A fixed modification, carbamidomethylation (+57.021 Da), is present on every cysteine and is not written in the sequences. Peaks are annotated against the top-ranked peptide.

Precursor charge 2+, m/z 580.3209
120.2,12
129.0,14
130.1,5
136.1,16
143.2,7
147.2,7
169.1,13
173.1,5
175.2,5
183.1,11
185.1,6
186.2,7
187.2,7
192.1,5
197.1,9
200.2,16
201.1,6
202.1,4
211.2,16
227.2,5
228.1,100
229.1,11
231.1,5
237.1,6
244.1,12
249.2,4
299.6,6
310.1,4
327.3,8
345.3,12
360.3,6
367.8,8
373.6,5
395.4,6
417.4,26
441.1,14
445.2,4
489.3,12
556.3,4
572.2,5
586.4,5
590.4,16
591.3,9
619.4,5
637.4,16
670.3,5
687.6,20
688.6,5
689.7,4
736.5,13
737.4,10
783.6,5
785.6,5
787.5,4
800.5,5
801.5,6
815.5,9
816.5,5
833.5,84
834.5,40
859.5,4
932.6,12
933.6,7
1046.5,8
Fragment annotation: 228.1 [b2], 833.5 [y7], 834.5 [y7 13C], 417.4 [y7++], 637.4 [y5], 136.1 [immonium Y], 200.2 [a2], 211.2 [b2-NH3], 736.5 [y6], 244.1 [y2], 932.6 [y8], 345.3 [y3], 815.5 [b7], 327.3 [b3], 1046.5 [y9], 147.2 [y1], 933.6 [y8 13C], 227.2 [y2-NH3], 619.4 [y5-H2O], 787.5 [a7]
Likeliest peptide: LNVPVYETPK
Confidence: 99%
Modifications: none
Formula: C54H86N12O16
Calculated monoisotopic mass: 1158.6285 Da
Matched intensity: 57%
Backbone bonds with an ion: 8 of 9
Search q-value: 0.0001
Protein: Glucose-methanol-choline oxidoreductase N-terminal domain-containing protein (A0A913X959)
Position in protein: 575-584
Observed mass: 1158.627 Da
Order not fixed by the main ion series: Y6-E7

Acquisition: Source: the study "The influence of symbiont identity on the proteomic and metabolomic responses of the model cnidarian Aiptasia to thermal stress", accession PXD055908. Sampled organism(s): Exaiptasia diaphana. Recorded for this sample: material: host tissue fraction (symbionts removed). Digestion enzyme: trypsin. For these measurements the instrument was Orbitrap Fusion Lumos and fragmentation was done by HCD. MS2 resolution: low (0.5 m/z tolerance).